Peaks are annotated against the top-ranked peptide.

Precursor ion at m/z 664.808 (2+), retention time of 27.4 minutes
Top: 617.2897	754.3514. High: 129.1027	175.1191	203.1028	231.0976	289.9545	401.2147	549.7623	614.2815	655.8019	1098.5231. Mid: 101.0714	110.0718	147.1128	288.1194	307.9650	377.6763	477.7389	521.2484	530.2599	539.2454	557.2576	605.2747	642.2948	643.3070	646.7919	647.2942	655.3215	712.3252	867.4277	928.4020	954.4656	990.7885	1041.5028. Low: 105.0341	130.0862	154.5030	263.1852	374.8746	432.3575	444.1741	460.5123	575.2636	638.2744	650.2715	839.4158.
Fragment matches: y1 at 175.12 | y3 at 401.21 | y4 at 530.26 | y5 at 617.29 | y6 at 754.35 | y6++ at 377.68 | y7 at 867.43 | y8 at 954.47 | y8++ at 477.74 | y9 at 1041.50 | y9++ at 521.25 | y10 at 1098.52 | y10++ at 549.76 | y11++ at 614.28 | b2 at 231.10 | b3 at 288.12 | b6 at 575.26 | b7 at 712.33 | b9 at 928.40 | y11-H2O++ at 605.27 | b5-H2O at 444.17 | b6-H2O at 557.26 | a2 at 203.10 | prec-H2O++ at 655.80 | Imm-H at 110.07
Sequence: TEGSSLHSEPER (confidence 0.99)
Mods: none
Explained intensity: 73%
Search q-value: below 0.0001
Source protein: Inositol-trisphosphate 3-kinase C (ITPKC, Q96DU7)
Precursor neutral mass: 1327.601 Da
Order taken from the database: P10-E11

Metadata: Species in the dataset: Homo sapiens and Mus musculus. Enzyme used for proteolysis: trypsin. The measurements were made on Q Exactive.